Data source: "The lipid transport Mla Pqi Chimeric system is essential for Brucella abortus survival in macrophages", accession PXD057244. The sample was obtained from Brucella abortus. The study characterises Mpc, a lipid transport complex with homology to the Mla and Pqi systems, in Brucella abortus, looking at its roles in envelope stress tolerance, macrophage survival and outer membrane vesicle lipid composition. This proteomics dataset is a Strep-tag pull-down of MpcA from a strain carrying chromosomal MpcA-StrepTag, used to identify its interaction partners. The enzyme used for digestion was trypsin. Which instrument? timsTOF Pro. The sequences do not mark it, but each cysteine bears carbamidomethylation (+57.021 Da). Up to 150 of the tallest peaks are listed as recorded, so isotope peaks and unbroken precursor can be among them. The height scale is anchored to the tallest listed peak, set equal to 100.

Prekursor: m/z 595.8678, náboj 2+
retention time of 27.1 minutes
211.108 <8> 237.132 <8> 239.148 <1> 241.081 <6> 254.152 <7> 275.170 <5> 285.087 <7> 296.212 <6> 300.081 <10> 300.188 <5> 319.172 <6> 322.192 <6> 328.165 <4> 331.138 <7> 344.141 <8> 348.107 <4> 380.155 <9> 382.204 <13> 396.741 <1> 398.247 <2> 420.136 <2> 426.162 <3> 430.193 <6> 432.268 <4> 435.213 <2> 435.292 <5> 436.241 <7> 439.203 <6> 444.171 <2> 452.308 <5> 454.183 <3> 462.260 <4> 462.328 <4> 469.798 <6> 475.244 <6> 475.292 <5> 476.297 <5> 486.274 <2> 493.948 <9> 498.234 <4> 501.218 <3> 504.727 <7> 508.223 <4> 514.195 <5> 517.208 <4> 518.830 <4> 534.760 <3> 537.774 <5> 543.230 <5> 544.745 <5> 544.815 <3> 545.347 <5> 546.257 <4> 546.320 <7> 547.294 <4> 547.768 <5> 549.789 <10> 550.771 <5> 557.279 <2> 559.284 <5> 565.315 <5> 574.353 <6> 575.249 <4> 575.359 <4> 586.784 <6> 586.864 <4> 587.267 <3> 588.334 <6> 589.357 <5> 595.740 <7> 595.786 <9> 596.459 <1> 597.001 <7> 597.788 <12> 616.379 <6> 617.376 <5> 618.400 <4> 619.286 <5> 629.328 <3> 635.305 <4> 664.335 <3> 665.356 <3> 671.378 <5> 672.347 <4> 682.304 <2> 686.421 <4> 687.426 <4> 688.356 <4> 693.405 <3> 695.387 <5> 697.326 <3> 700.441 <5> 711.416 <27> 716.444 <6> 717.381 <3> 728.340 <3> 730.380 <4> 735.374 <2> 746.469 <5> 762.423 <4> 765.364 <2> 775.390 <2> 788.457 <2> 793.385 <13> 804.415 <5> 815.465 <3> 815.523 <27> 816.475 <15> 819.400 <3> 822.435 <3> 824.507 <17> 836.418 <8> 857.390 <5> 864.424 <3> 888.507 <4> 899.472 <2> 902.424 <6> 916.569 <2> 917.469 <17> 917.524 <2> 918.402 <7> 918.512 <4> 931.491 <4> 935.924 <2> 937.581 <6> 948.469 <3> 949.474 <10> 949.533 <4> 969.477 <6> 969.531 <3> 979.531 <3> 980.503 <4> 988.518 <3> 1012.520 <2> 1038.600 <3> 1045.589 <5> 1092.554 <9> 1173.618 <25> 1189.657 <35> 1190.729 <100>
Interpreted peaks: 254.15 is b3; 275.17 is y2; 300.19 is b6-H2O²⁺; 475.29 is y4; 518.83 is y9²⁺; 574.35 is y5; 575.36 is y5 13C; 586.86 is precursor-H2O²⁺; 693.41 is y6-H2O; 711.42 is y6; 716.44 is b7; 815.52 is b8; 824.51 is y7; 916.57 is b9; 937.58 is y8; 1190.73 is precursor
Ranking:
1. GPVLIHVVTQK - 0.99
Precursor error: +2.3 ppm
Explained intensity: 25%
Bonds covered: 8 of 10
Protein match: 1-deoxy-D-xylulose-5-phosphate synthase (dxs, Q57ET1)
Precursor neutral mass: 1189.721 Da